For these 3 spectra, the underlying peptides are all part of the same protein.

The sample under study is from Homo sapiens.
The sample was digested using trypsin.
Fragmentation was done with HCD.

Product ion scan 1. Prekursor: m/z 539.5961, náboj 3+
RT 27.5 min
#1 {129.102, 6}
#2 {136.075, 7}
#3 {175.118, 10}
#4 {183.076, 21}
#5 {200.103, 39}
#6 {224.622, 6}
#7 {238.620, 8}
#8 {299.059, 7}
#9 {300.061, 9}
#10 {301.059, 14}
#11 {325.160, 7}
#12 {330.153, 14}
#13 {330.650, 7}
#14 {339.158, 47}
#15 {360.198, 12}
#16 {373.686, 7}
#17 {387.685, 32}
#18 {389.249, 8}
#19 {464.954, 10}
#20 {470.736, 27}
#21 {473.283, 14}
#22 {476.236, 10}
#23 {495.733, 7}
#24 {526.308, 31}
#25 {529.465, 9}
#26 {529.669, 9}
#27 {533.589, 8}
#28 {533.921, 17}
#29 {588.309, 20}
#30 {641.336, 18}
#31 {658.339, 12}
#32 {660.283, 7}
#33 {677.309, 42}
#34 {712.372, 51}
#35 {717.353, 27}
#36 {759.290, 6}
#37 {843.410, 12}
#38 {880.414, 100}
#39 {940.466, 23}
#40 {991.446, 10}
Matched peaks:
ion	m/z
y1	175.118
b4++	238.620
b6-H2O++	330.153
b6-NH3++	330.650
b6++	339.158
b7++	387.685
y3	389.249
y8++	470.736
b4	476.236
y4	526.308
parent-H2O+++	533.589
parent-NH3+++	533.921
y5	641.336
b6-NH3	660.283
b6	677.309
y6	712.372
y7	843.410
y8	940.466
Hits: {"[-17.0265]-QRAHSNPMADHTLR": 0.99}

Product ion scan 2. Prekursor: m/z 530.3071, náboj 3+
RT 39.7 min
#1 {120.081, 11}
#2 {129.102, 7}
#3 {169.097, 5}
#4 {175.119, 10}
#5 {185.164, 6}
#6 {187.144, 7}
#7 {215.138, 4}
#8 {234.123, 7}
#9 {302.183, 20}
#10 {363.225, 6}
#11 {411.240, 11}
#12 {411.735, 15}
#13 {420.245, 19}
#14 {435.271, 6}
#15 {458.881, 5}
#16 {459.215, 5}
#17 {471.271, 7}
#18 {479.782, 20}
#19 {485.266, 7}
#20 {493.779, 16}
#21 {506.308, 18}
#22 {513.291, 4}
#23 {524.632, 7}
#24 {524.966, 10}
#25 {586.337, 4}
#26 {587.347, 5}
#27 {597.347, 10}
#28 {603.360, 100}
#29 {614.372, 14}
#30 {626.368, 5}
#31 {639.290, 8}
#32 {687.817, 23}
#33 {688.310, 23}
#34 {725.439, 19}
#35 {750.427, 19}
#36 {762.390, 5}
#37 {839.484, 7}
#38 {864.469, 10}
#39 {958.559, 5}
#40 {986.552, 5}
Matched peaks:
ion	m/z
immonium F	120.081
internal PA	169.097
y1	175.119
a2	185.164
y5++	302.183
b7++	363.225
b8-H2O++	411.240
b8-NH3++	411.735
b8++	420.245
y3	435.271
b9-NH3++	485.266
b9++	493.779
y4	506.308
parent-NH3+++	524.632
parent-NH3+++ iso1	524.966
y5-NH3	586.337
b6	597.347
y5	603.360
b7	725.439
y6	750.427
b8	839.484
y7	864.469
a9	958.559
b9	986.552
Hits: {"VLRNGGKNFPAIFR": 0.99}

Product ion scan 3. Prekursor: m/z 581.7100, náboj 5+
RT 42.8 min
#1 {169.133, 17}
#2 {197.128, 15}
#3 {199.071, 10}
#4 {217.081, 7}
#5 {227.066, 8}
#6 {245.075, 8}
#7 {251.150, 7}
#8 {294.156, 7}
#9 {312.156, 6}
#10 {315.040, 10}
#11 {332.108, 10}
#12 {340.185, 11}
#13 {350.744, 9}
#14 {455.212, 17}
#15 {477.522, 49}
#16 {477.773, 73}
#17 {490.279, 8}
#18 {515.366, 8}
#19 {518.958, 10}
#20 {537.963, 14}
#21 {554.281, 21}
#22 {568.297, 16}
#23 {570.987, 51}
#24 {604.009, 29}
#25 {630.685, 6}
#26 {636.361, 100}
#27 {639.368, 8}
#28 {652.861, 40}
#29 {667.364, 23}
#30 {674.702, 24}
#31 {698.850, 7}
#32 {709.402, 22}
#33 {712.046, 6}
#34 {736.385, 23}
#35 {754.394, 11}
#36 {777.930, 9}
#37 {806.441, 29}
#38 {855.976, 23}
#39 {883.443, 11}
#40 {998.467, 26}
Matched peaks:
ion	m/z
a2	169.133
b2	197.128
internal SE-H2O	199.071
internal SE	217.081
internal ED-H2O	227.066
internal ED	245.075
internal HL	251.150
internal VGH	294.156
internal DPV	312.156
internal SED	332.108
internal PLE	340.185
y6++	350.744
internal PLED	455.212
internal PVVGH	490.279
y4	515.366
y14+++	518.958
y15+++	537.963
b5	554.281
internal PLEDL	568.297
y16+++	570.987
y17+++	604.009
y18+++	636.361
a6	639.368
y12++	652.861
b6	667.364
y19+++	674.702
y13++	709.402
b7-H2O	736.385
b7	754.394
y14++	777.930
y15++	806.441
y16++	855.976
b8	883.443
b9	998.467
Hits: {"VPLEDLSEDPVVGHLGTSTEEGKKVLR": 0.98}

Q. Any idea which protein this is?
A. tRNA (guanine-N(7)-)-methyltransferase (METTL1, Q9UBP6).

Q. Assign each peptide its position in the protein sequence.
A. QRAHSNPMADHTLR (23-36), VPLEDLSEDPVVGHLGTSTEEGKKVLR (220-246), VLRNGGKNFPAIFR (244-257).

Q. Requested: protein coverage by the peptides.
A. 52/276 residues (19%).